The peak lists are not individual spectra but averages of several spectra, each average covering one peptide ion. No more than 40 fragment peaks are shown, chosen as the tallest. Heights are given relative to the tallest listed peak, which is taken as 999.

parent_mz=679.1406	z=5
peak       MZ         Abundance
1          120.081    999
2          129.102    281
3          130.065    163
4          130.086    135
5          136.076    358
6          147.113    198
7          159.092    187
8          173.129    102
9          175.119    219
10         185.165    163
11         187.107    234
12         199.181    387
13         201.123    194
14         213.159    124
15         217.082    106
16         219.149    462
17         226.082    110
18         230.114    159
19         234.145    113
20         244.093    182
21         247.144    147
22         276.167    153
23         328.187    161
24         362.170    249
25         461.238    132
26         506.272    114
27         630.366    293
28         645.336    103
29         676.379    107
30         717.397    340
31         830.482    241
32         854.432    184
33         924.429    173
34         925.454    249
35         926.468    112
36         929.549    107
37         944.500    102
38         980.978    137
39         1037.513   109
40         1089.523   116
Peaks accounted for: y1 +R (175.119); y7 (854.432); y8 +A (925.454); y16^2+ (924.429); y17^2+ +L (980.978); y18^2+ +L (1037.513); b2 +FV (247.144); b3 +D (362.170); b4 +V (461.238); b10 (1089.523); a2 (219.149); internal DVL (328.187); Imm-F (120.081); y8 isotope (926.468)
Ranking:
1. FVDVLISEGETQLLFVSHHAEDAPAC[Carbamidomethyl]ITHR	probable, 90%
Mods: carbamidomethylation on C26; Molecular formula: C150H231N41O47S; Calculated monoisotopic mass: 3390.6667 Da; Intensity explained: 42%; Source protein: ABC transporter ATP-binding protein ModF (modF, P31060); Location: 443-472

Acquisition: Sample species: Escherichia coli. These are HCD spectra.